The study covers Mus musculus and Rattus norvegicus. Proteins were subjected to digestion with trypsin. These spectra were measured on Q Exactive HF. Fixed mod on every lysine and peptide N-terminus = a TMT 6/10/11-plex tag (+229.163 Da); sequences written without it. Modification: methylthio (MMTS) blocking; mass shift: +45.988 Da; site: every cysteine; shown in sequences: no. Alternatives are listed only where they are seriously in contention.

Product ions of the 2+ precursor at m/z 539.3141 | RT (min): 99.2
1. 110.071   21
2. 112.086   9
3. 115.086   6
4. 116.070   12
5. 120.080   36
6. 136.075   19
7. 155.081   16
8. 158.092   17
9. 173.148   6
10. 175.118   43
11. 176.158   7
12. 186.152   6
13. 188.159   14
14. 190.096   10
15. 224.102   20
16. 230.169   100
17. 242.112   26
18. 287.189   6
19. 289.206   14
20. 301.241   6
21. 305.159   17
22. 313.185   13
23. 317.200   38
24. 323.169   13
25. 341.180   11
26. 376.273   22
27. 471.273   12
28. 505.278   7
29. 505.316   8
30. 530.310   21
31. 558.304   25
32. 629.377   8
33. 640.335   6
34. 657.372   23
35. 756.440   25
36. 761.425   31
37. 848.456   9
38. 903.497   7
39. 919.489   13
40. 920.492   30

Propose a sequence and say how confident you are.
SPGSVVFR (99%)

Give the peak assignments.
112.086 -> Imm-R-17, 120.080 -> Imm-F, 155.081 -> int. PG, 158.092 -> y1-17, 175.118 -> y1, 224.102 -> int. PGS-18, 230.169 -> whole tag, 242.112 -> int. PGS, 289.206 -> a1, 305.159 -> y2-17, 317.200 -> b1, 341.180 -> int. PGSV, 471.273 -> b3, 530.310 -> prec-18(2+), 558.304 -> b4, 629.377 -> a5, 657.372 -> b5, 756.440 -> b6, 761.425 -> y7

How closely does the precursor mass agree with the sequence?
Computed m/z 539.3163, giving -4.2 ppm error.

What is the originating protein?
Renin receptor (Atp6ap2, Q9CYN9, Mus musculus), residues 25 to 32 (not unique: other genes encoding it, 1).

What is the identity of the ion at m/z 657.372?
m/z 657.372, ion b5, the first 5 residues (SPGSV), charge 1+.

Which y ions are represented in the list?
y1 and y7.